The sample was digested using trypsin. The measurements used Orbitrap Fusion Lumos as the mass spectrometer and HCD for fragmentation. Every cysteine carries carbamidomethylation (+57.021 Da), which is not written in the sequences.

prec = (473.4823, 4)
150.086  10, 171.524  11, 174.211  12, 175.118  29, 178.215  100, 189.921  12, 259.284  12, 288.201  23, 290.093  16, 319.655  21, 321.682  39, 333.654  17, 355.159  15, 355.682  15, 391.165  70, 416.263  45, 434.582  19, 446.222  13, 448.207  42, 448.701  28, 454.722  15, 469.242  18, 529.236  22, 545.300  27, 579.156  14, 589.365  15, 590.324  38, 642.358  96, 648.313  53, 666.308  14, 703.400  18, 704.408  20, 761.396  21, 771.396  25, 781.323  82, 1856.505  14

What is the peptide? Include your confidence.
RGEEGHDPK(+114.04)EPEQLR (99%)

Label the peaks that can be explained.
y1 (175.118), y2 (288.201), y5^2 (321.682), b6^2 (333.654), int. PEQ (355.159), b7^2 (391.165), y3 (416.263), int. PK(+114.04)E (469.242), b5 (529.236), y4 (545.300), y5 (642.358), b6 (666.308), y6 (771.396), b7 (781.323)

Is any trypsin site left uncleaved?
No cut occurred after R1, so the count is 1.